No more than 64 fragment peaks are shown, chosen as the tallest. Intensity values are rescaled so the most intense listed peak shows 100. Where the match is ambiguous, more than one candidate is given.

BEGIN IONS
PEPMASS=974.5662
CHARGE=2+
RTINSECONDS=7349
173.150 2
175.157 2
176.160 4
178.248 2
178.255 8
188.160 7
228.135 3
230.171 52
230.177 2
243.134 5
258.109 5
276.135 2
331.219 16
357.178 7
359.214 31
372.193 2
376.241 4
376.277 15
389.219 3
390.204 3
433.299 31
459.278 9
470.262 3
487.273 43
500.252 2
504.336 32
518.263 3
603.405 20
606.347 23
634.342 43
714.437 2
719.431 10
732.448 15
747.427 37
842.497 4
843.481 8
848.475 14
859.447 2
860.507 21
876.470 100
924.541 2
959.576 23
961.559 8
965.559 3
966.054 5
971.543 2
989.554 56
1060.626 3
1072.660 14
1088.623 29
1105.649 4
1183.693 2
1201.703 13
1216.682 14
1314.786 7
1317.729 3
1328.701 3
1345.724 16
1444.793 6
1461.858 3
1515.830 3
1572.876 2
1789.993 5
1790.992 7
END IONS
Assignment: [TMT6plex]-EQFLEIVQEVAGK[TMT6plex] [99%]
Modifications: a TMT 6/10/11-plex tag on the N-terminus and a TMT 6/10/11-plex tag on K13
Elemental formula: C83[13C]8H148N18[15N]2O26
Calculated monoisotopic mass: 1947.1083 Da
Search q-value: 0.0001
Protein's organism: Desulfitobacterium hafniense
Matched peaks: 376.28 -> y1+ +K[TMT6plex] | 433.30 -> y2+ +G | 504.34 -> y3+ +A | 603.41 -> y4+ +V | 732.45 -> y5+ +E | 860.51 -> y6+ +Q | 959.58 -> y7+ +V | 1072.66 -> y8+ +I | 1201.70 -> y9+ +E | 1314.79 -> y10+ +L | 1461.86 -> y11+ +F | 359.21 -> b1+ +[TMT6plex]-E | 487.27 -> b2+ +Q | 634.34 -> b3+ +F | 747.43 -> b4+ +L | 876.47 -> b5+ +E | 989.55 -> b6+ +I | 1088.62 -> b7+ +V | 1216.68 -> b8+ +Q | 1345.72 -> b9+ +E | 1444.79 -> b10+ +V | 1515.83 -> b11+ +A | 714.44 -> y5-H2O+ | 842.50 -> y6-H2O+ | 843.48 -> y6-NH3+ | 1183.69 -> y9-H2O+ | 859.45 -> b5-NH3+ | 971.54 -> b6-H2O+ | 1328.70 -> b9-NH3+ | 331.22 -> a1+ | 459.28 -> a2+ | 606.35 -> a3+ | 719.43 -> a4+ | 848.48 -> a5+ | 961.56 -> a6+ | 1060.63 -> a7+ | 1317.73 -> a9+ | 965.56 -> prec-H2O++ | 966.05 -> prec-NH3++ | 228.14 -> int VQ | 243.13 -> int LE | 258.11 -> int QE | 276.14 -> int QF | 357.18 -> int VQE | 372.19 -> int FLE-H2O | 389.22 -> int QFL | 390.20 -> int FLE | 470.26 -> int EIVQ | 518.26 -> int QFLE | 230.17 -> cleaved tag

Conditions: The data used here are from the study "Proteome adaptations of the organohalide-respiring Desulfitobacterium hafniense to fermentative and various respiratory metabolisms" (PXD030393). The material is from Desulfitobacterium hafniense DCB-2. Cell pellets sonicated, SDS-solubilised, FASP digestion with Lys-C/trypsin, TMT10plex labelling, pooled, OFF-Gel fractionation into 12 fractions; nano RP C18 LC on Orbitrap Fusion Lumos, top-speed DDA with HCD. Experimental condition: strain: DCB-2; material: cells; extract: OFF-Gel peptide fraction; fraction: 01. The protease here was trypsin. The measurements used Orbitrap Fusion Lumos as the mass spectrometer and HCD for fragmentation.